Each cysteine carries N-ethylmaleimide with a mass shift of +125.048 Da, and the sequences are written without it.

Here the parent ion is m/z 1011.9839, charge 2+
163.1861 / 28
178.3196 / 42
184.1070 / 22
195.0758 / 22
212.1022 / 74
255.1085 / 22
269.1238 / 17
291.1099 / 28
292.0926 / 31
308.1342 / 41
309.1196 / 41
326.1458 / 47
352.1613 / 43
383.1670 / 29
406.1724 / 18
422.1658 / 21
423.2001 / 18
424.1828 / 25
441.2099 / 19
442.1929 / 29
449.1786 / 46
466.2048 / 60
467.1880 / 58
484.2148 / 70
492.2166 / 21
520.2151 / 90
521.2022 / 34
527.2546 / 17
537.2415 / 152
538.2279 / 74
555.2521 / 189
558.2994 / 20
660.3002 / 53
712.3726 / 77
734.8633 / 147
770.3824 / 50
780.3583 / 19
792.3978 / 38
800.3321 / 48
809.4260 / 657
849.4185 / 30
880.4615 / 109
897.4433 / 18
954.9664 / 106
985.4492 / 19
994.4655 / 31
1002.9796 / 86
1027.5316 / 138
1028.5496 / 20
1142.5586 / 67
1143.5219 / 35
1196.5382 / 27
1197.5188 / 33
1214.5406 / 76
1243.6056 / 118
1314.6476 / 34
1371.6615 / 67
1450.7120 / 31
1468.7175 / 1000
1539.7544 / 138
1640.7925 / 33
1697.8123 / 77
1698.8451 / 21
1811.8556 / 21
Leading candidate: NPNGTAPGATDFAPPGGGPTAR
Confidence in the match: 99%
Modifications: none | Elemental formula: C86H131N27O30 | Calculated mass: 2021.9555 Da | Explained intensity: 85% | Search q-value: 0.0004 | Residues the ladder does not order: P15-G16, G17-R22
Marked peaks: 1468.72 y16, 809.43 y9, 555.25 b6, 537.24 b6-H2O, 734.86 y16^2+, 1539.75 y17, 1027.53 y11, 1243.61 y13, 880.46 y10, 954.97 y21^2+, 1002.98 precursor-H2O^2+, 712.37 y8, 1697.81 y19, 1214.54 b13, 538.23 b6-NH3, 212.10 b2, 484.21 b5, 1371.66 y15, 1142.56 y12, 466.20 b5-H2O, 467.19 b5-NH3, 770.38 y17^2+, 326.15 b3, 309.12 b3-NH3, 308.13 b3-H2O, 792.40 y9-NH3, 1314.65 y14, 1197.52 b13-NH3, 1640.79 y18, 1450.71 y16-H2O, 849.42 y19^2+, 442.19 internal PGATD, 383.17 b4, 1196.54 b13-H2O, 184.11 a2, 195.08 b2-NH3, 1811.86 y20, 558.30 y6, 780.36 b9, 441.21 internal PNGTA, 269.12 internal PNG, 527.25 a6

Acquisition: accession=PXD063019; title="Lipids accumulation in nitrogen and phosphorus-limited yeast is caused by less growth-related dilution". Organisms in this study: Yarrowia lipolytica and Rhodotorula toruloides. Recorded for this sample: strain: IFO0880; material: cells; method: label-free data-dependent acquisition, Orbitrap Fusion Lumos. Enzyme: trypsin. Fragmentation: HCD.